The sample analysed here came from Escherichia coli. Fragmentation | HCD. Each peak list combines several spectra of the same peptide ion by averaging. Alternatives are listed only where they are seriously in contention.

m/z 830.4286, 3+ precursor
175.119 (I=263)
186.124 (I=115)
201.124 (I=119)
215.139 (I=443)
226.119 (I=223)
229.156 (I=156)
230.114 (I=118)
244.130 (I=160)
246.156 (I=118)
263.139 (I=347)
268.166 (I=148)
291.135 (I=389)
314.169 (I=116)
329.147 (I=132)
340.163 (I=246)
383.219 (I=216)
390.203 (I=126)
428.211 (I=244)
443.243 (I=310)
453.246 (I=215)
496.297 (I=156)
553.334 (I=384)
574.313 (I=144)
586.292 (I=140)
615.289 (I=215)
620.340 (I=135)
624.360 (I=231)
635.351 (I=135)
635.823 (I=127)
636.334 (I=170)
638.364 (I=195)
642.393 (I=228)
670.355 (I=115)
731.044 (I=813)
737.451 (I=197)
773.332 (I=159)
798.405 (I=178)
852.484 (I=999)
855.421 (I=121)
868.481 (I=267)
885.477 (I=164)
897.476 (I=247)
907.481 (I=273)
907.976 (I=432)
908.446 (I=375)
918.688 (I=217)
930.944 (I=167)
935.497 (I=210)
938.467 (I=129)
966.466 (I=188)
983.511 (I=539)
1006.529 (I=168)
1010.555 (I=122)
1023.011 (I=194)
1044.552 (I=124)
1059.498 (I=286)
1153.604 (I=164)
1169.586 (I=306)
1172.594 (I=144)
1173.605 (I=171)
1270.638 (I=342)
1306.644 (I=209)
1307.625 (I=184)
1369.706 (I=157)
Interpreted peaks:
935.497 → y8
1006.529 → y9 +A
1153.604 → y10 +F
938.467 → y16^2+
244.130 → b3 +SVG
897.476 → b9
1010.555 → b10 +L
1173.605 → b11 +Y
226.119 → b3-H2O
Leading candidate: SVGKLEPGELYYFAGIDEARFK 0.90
PTMs: none
Formula: C116H173N27O34
Monoisotopic mass: 2488.2638 Da
Explained intensity: 11%
Backbone bonds with an ion: 8 of 21
Source protein: 3-hydroxyacyl-[acyl-carrier-protein] dehydratase FabZ (fabZ, P0A6Q6)
Protein positions: 81-102
Organism: Escherichia coli